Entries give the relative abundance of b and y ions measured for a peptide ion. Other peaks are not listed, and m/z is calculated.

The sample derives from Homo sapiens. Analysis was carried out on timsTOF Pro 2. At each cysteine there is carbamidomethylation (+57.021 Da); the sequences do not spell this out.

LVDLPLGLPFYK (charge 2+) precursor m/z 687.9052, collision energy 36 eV
-----
<p m="310.176" h="348"/> y2
<p m="328.187" h="811"/> b3
<p m="441.271" h="270"/> b4
<p m="554.297" h="999"/> y4
<p m="651.408" h="199"/> b6
<p m="667.381" h="315"/> y5
<p m="724.403" h="386"/> y6
<p m="837.487" h="55"/> y7
<p m="934.540" h="784"/> y8
<p m="1047.624" h="480"/> y9
<p m="1162.651" h="497"/> y10
<p m="1261.719" h="72"/> y11
-----

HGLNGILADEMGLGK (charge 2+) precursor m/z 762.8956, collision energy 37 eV
-----
<p m="308.172" h="333"/> b3
<p m="317.218" h="468"/> y3
<p m="374.240" h="937"/> y4
<p m="505.280" h="833"/> y5
<p m="592.320" h="520"/> b6
<p m="634.323" h="770"/> y6
<p m="705.404" h="489"/> b7
<p m="749.350" h="406"/> y7
<p m="776.441" h="479"/> b8
<p m="820.387" h="468"/> y8
<p m="891.468" h="468"/> b9
<p m="933.471" h="999"/> y9
<p m="1020.511" h="500"/> b10
<p m="1208.573" h="94"/> b12
<p m="1217.620" h="198"/> y12
<p m="1321.657" h="166"/> b13
<p m="1330.703" h="94"/> y13
<p m="1378.678" h="510"/> b14
<p m="1387.725" h="104"/> y14
-----

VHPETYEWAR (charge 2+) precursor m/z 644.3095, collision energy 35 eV
-----
<p m="237.135" h="999"/> b2
<p m="432.235" h="339"/> y3
<p m="561.278" h="368"/> y4
<p m="724.341" h="325"/> y5
<p m="825.389" h="410"/> y6
<p m="954.432" h="184"/> y7
<p m="1051.484" h="669"/> y8
-----

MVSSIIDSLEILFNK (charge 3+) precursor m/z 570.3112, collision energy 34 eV
-----
<p m="261.158" h="555"/> y4 2+
<p m="405.180" h="432"/> b4
<p m="408.224" h="999"/> y3
<p m="521.308" h="617"/> y4
<p m="634.392" h="851"/> y5
<p m="746.375" h="530"/> b7
<p m="763.435" h="617"/> y6
<p m="876.519" h="641"/> y7
<p m="963.551" h="666"/> y8
<p m="1078.578" h="950"/> y9
-----

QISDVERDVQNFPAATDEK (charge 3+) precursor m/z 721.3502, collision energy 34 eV
-----
<p m="242.150" h="338"/> b2
<p m="276.155" h="367"/> y2
<p m="366.182" h="492"/> y7 2+
<p m="472.228" h="867"/> b8 2+
<p m="492.230" h="617"/> y4
<p m="585.791" h="602"/> b10 2+
<p m="634.304" h="463"/> y6
<p m="716.347" h="154"/> b12 2+
<p m="731.357" h="999"/> y7
<p m="878.425" h="184"/> y8
<p m="917.434" h="411"/> y16 2+
<p m="960.950" h="881"/> y17 2+
<p m="992.468" h="169"/> y9
<p m="1017.492" h="632"/> y18 2+
-----

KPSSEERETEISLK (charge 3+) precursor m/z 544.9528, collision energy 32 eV
-----
<p m="347.229" h="868"/> y3
<p m="529.262" h="467"/> b5
<p m="587.273" h="205"/> b10 2+
<p m="617.320" h="74"/> y10 2+
<p m="643.815" h="802"/> b11 2+
<p m="687.331" h="229"/> b12 2+
<p m="704.352" h="999"/> y12 2+
<p m="743.873" h="868"/> b13 2+
<p m="752.878" h="442"/> y13 2+
<p m="814.405" h="369"/> b7
<p m="819.446" h="172"/> y7
<p m="975.547" h="581"/> y8
<p m="1233.632" h="246"/> y10
<p m="1320.664" h="360"/> y11
-----

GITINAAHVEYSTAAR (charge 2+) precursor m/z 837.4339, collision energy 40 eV
-----
<p m="272.160" h="966"/> b3
<p m="499.287" h="344"/> b5
<p m="505.273" h="999"/> y5
<p m="570.325" h="599"/> b6
<p m="641.362" h="799"/> b7
<p m="668.336" h="733"/> y6
<p m="778.421" h="788"/> b8
<p m="797.379" h="943"/> y7
<p m="877.489" h="710"/> b9
<p m="896.447" h="666"/> y8
<p m="1006.532" h="222"/> b10
<p m="1033.506" h="932"/> y9
<p m="1104.543" h="289"/> y10
<p m="1169.595" h="588"/> b11
<p m="1175.580" h="300"/> y11
<p m="1289.623" h="621"/> y12
<p m="1428.712" h="244"/> b14
-----

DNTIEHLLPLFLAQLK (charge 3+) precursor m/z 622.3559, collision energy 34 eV
-----
<p m="230.077" h="349"/> b2
<p m="260.197" h="182"/> y2
<p m="331.125" h="236"/> b3
<p m="388.255" h="312"/> y3
<p m="459.293" h="712"/> y4
<p m="465.295" h="389"/> y8 2+
<p m="517.269" h="229"/> b9 2+
<p m="521.837" h="272"/> y9 2+
<p m="572.377" h="429"/> y5
<p m="573.251" h="323"/> b5
<p m="573.811" h="211"/> b10 2+
<p m="710.310" h="864"/> b6
<p m="711.429" h="124"/> y12 2+
<p m="719.445" h="999"/> y6
<p m="803.435" h="254"/> b14 2+
<p m="818.495" h="301"/> y14 2+
<p m="823.394" h="610"/> b7
<p m="832.529" h="113"/> y7
<p m="929.582" h="501"/> y8
<p m="936.479" h="400"/> b8
<p m="1042.666" h="261"/> y9
<p m="1146.615" h="178"/> b10
<p m="1155.750" h="156"/> y10
-----

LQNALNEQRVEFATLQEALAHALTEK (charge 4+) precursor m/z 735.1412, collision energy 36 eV
-----
<p m="242.150" h="612"/> b2
<p m="356.193" h="459"/> b3
<p m="377.203" h="556"/> y3
<p m="490.287" h="72"/> y4
<p m="534.283" h="274"/> b9 2+
<p m="561.324" h="564"/> y5
<p m="605.825" h="717"/> y11 2+
<p m="662.367" h="660"/> y12 2+
<p m="698.383" h="588"/> y6
<p m="712.891" h="717"/> y13 2+
<p m="748.409" h="508"/> y14 2+
<p m="769.420" h="379"/> y7
<p m="807.915" h="999"/> b14 2+
<p m="882.504" h="322"/> y8
<p m="886.465" h="435"/> y16 2+
<p m="953.541" h="290"/> y9
<p m="1067.559" h="564"/> b9
<p m="1082.584" h="411"/> y10
<p m="1199.622" h="169"/> y21 2+
<p m="1210.643" h="564"/> y11
<p m="1424.774" h="210"/> y13
<p m="1495.812" h="395"/> y14
-----

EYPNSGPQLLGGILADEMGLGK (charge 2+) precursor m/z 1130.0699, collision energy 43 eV
-----
<p m="505.280" h="131"/> y5
<p m="749.350" h="535"/> y7
<p m="820.387" h="999"/> y8
<p m="933.471" h="416"/> y9
<p m="986.458" h="547"/> b9
<p m="1099.542" h="416"/> b10
<p m="1273.682" h="583"/> y13
-----

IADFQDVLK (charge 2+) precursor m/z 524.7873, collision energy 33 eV
-----
<p m="474.292" h="697"/> y4
<p m="602.351" h="218"/> y5
<p m="690.309" h="437"/> b6
<p m="749.419" h="193"/> y6
<p m="864.446" h="999"/> y7
<p m="935.483" h="529"/> y8
-----

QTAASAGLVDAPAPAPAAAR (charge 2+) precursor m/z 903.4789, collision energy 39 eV
-----
<p m="388.230" h="784"/> y4
<p m="459.220" h="752"/> b5
<p m="530.257" h="236"/> b6
<p m="700.362" h="376"/> b8
<p m="799.431" h="569"/> b9
<p m="821.463" h="548"/> y9
<p m="892.500" h="290"/> y10
<p m="1106.595" h="999"/> y12
<p m="1276.701" h="516"/> y14
-----